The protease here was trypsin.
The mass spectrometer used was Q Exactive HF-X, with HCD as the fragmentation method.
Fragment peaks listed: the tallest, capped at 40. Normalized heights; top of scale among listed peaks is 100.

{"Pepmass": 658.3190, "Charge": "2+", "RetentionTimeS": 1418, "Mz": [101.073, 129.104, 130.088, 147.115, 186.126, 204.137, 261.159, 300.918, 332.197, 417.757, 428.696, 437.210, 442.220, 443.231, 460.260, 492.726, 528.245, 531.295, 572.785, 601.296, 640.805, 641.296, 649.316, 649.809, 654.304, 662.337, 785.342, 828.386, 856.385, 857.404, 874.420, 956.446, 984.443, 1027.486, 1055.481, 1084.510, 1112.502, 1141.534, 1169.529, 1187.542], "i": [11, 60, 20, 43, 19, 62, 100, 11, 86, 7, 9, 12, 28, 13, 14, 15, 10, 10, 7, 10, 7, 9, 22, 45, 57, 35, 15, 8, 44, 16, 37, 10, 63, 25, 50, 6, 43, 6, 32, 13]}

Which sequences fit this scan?
#1 GGGGGRPDMAQAGGK | secure, 99%

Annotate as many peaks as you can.
101.073 (Q immonium), 129.104 (y1-H2O), 130.088 (y1-NH3), 147.115 (y1), 186.126 (y2-H2O), 204.137 (y2), 261.159 (y3), 332.197 (y4), 428.696 (b10++), 442.220 (b6), 443.231 (y5-NH3), 460.260 (y5), 492.726 (b11++), 528.245 (b12++), 531.295 (y6), 572.785 (y12++), 601.296 (y13++), 649.316 (parent-H2O++), 649.809 (parent-NH3++), 654.304 (b8), 662.337 (y7), 785.342 (b9), 828.386 (a10), 856.385 (b10), 874.420 (y9), 956.446 (a11), 984.443 (b11), 1027.486 (a12), 1055.481 (b12), 1084.510 (a13), 1112.502 (b13), 1141.534 (a14), 1169.529 (b14)

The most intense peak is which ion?
The peak at m/z 261.159 belongs to y3, i.e. the last 3 residues (GGK), charge 1+.

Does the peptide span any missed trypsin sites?
Missed sites: 0.

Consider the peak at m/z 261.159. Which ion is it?
The ion y3 accounts for m/z 261.159: the last 3 residues (GGK), charge 1+.